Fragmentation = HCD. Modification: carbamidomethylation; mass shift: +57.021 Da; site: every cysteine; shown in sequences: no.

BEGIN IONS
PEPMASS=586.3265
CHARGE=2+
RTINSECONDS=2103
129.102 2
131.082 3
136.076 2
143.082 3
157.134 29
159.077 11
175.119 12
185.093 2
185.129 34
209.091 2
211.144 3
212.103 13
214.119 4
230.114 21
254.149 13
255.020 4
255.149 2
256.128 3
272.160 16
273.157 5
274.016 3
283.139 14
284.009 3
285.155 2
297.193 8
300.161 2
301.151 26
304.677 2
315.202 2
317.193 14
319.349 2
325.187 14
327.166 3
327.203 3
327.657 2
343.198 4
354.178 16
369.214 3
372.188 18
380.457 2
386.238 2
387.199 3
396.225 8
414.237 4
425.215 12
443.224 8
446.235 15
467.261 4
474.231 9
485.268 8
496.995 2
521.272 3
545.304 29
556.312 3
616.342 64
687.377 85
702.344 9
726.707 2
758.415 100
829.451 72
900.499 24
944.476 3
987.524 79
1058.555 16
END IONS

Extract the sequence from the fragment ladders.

Taking the precursor at m/z 586.3265 with its charge of 2+, we get a neutral mass of 1170.638 Da.

y series from the C-terminal end, starting value H2O + H+ (19.018):
y1 175.119: +156.101 = R
y3 317.193: +142.074 = perhaps A + A
y4 446.235: +129.042 = E
y5 545.304: +99.069 = V
y6 616.342: +71.038 = A
y7 687.377: +71.035 = A
y8 758.415: +71.038 = A
y9 829.451: +71.036 = A
y10 900.499: +71.048 = A
y11 987.524: +87.025 = S
y12 1058.555: +71.031 = A
Last y -> MH+ (whole peptide): 113.09 = L/I

Here is the b series, read from the N-terminus and starting from a proton (1.007):
b2 185.129: +184.122 = a gap, perhaps A + L/I
b3 272.160: +87.031 = S
b4 343.198: +71.038 = A
b5 414.237: +71.039 = A
b6 485.268: +71.031 = A
b7 556.312: +71.044 = A

These singly charged ions give only part of the sequence: LASAAAAAVE[142.074 Da]R. Each L may be isoleucine.

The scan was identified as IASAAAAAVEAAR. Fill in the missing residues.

The gap of 142.074 is AA, calculated 142.074.
Peptide mass: 1170.636 Da (calculated).

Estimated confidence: firm
Assigned peaks: 175.119 (y1+), 317.193 (y3+), 446.235 (y4+), 545.304 (y5+), 616.342 (y6+), 687.377 (y7+), 758.415 (y8+), 829.451 (y9+), 900.499 (y10+), 987.524 (y11+), 1058.555 (y12+), 185.129 (b2+), 272.160 (b3+), 343.198 (b4+), 414.237 (b5+), 485.268 (b6+), 556.312 (b7+), 521.272 (y12-NH3++), 254.149 (b3-H2O+), 325.187 (b4-H2O+), 396.225 (b5-H2O+), 467.261 (b6-H2O+), 157.134 (a2+), 315.202 (a4+), 386.238 (a5+), 131.082 (int AS-CO), 143.082 (int AA), 159.077 (int AS), 212.103 (int ASA-H2O), 214.119 (int AAA), 230.114 (int ASA), 285.155 (int AAAA), 301.151 (int ASAA)